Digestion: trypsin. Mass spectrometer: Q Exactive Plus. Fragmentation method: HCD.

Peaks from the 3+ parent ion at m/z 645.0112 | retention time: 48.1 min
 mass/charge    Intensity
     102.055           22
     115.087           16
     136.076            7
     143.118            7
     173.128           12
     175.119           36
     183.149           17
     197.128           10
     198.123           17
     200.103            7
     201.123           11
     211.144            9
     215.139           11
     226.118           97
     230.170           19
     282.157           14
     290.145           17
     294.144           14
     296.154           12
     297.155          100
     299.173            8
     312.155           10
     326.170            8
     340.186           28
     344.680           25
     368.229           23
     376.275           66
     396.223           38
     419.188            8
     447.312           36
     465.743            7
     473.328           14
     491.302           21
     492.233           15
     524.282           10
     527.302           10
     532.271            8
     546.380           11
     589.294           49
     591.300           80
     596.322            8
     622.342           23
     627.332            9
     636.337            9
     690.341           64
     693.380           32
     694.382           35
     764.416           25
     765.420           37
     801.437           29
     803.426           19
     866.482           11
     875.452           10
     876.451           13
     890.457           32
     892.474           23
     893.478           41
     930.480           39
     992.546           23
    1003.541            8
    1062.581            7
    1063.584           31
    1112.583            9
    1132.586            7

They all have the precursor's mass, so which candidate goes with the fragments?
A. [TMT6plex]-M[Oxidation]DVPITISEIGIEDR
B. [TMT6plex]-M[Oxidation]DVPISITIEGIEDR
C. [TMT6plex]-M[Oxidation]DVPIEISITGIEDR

C - [TMT6plex]-M[Oxidation]DVPIEISITGIEDR. Ion types: b and y; matched: 9 for A, 9 for B and 14 for C.

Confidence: 99%
Peaks accounted for:
175.119,y1
290.145,y2
419.188,y3
532.271,y4
589.294,y5
690.341,y6
803.426,y7
890.457,y8
1003.541,y9
1132.586,y10
492.233,b2
591.300,b3
801.437,b5
930.480,b6
527.302,b3-CH4SO
866.482,b6-CH4SO
1112.583,b8-H2O
312.155,internal DVP
340.186,internal PIE
102.055,imm. E
230.170,intact tag